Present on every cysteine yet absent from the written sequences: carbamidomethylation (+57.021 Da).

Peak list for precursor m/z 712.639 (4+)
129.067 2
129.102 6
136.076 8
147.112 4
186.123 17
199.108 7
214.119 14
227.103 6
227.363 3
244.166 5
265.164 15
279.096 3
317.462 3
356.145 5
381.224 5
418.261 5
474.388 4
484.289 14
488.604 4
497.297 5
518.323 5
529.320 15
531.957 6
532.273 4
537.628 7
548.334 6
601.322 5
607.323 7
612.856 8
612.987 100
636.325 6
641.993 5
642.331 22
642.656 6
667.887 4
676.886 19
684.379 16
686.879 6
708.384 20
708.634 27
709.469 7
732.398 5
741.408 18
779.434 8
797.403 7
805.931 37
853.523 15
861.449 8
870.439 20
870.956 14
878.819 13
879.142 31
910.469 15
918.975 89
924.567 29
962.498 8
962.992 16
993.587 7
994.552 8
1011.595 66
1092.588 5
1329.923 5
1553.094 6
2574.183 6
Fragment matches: y4 = 529.32; y4++ = 265.16; y8++ = 484.29; y9++ = 548.33; y10++ = 612.86; y11++ = 676.89; y12++ = 741.41; y13++ = 805.93; y13+++ = 537.63; y14++ = 870.44; y15++ = 918.98; y15+++ = 612.99; y16++ = 962.50; y16+++ = 641.99; b5 = 709.47; b7 = 853.52; b8 = 924.57; b9 = 1011.60; y11-H2O++ = 667.89; y12-H2O++ = 732.40; y13-NH3++ = 797.40; y14-H2O++ = 861.45; y15-NH3++ = 910.47; b7-H2O++ = 418.26; b9-H2O = 993.59; b9-H2O++ = 497.30; precursor-NH3++++ = 708.38; internal PT = 199.11; internal PE = 227.10; internal PEE = 356.15; precursor-NH3++++ M+1 = 708.63; y16++ M+1 = 962.99
Top candidate: [Acetyl]-RKRILGSASPEEEQEKPILDRPTR
Conf.: very strong
PTMs: acetylation on the N-terminus
Theoretical neutral mass: 2846.5363 Da
Intensity explained: 71%
Bond coverage: 12 of 23
Source protein: SUZ RNA-binding domain-containing (SZRD1, Q7Z422)
Location: 99-122
Taxon: Homo sapiens
Neutral mass: 2846.527 Da

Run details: Derived from Homo sapiens. The spectra were recorded with HCD fragmentation.